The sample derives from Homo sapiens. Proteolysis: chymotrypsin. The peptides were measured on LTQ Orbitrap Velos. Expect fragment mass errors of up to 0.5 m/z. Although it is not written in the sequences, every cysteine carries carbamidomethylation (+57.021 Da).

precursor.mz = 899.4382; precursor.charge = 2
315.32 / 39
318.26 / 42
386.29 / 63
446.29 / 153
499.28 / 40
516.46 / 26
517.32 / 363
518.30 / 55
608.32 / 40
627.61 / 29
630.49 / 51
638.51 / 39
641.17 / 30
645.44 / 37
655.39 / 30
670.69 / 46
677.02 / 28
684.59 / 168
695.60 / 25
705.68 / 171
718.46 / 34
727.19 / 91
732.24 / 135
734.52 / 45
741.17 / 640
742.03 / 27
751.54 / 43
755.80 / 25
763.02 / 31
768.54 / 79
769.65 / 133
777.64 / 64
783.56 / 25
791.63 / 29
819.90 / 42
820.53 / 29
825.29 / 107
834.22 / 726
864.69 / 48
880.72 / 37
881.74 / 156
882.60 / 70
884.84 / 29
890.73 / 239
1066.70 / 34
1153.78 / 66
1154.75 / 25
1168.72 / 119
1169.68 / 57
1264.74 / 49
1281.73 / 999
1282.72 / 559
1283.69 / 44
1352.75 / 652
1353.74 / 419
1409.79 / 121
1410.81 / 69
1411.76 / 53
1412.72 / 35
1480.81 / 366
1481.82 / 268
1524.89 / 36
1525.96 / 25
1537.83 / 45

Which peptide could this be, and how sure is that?
CIIEESGEHIIAGAGEL
Match confidence: 99%

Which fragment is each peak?
* 1281.73 = b11
* 834.22 = b16^2
* 1352.75 = b12
* 741.17 = b14^2
* 1282.72 = y13
* 1353.74 = b12 iso1
* 1480.81 = b14
* 517.32 = y6
* 1481.82 = b14 iso1
* 890.73 = parent-18^2
* 705.68 = b13^2
* 446.29 = y5
* 732.24 = b6 or b14-18^2
* 769.65 = b15^2
* 1409.79 = b13
* 1168.72 = b10
* 1410.81 = b13 iso1
* 1153.78 = y12
* 1169.68 = b10 iso1
* 518.30 = y6 iso1
* 630.49 = y7
* 1264.74 = y13-18
* 1537.83 = b15
* 1283.69 = y13 iso1
* 318.26 = y3
* 645.44 = b5
* 880.72 = y9
* 1524.89 = y15
* 1066.70 = y11
* 763.02 = y15^2
* 516.46 = b4
* 1525.96 = y15 iso1
* 1154.75 = y12 iso1

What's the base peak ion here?
m/z 1281.73 corresponds to b11, i.e. the first 11 residues (CIIEESGEHII), charge 1+.

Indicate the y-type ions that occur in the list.
y3, y5, y6, y7, y9, y11, y12, y13 and y15.